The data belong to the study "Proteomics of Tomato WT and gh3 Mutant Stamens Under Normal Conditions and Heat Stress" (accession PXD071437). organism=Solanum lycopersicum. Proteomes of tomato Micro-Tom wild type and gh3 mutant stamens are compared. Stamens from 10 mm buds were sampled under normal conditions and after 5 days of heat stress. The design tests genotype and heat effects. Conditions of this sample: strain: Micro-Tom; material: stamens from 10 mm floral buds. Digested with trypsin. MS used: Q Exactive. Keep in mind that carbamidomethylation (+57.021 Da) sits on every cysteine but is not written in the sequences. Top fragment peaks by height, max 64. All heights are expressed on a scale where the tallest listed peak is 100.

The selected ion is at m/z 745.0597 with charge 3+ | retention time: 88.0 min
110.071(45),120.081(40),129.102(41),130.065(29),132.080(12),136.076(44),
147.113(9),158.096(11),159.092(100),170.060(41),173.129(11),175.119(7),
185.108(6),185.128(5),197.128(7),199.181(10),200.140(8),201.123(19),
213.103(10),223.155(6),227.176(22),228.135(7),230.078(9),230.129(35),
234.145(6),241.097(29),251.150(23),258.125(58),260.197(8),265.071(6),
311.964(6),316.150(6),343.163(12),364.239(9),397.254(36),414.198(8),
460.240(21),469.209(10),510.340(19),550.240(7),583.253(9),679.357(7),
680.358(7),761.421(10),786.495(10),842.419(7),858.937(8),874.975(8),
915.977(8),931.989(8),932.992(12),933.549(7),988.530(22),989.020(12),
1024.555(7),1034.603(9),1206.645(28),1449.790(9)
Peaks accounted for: imm. H (110.071); imm. F (120.081); y1-H2O (129.102); imm. Y (136.076); y1 (147.113); imm. W (159.092); internal-AI (185.128); internal-II-CO (199.181); internal-NL-CO (200.140); internal-IH-CO (223.155); internal-II (227.176); internal-NL (228.135); internal-DN (230.078); a2 (230.129); internal-IH (251.150); b2 (258.125); y2 (260.197); internal-IDN (343.163); y3 (397.254); internal-AIDN (414.198); y4 (510.340); b5-NH3 (583.253); y6 (786.495); y16++ (931.989); y7 (933.549); y17++ (988.530); y8 (1034.603); y10 (1206.645); y12 (1449.790)
Likeliest peptide: WAIDNLADKGDTFYIIHIK
ID confidence: high
Next best: none close
Mods: none
Chemical formula: C105H157N25O29
Error: -0.3 ppm
Bonds covered: 11 of 18
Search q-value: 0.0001
Source protein: UspA domain-containing protein (LOC101264358, A0A3Q7HYR0)
Location: 23-41
Protein's organism: Solanum lycopersicum
Residues whose order the peaks leave open: W1-A2, D4-A7, D8-K9, G10-D11, Y14-I15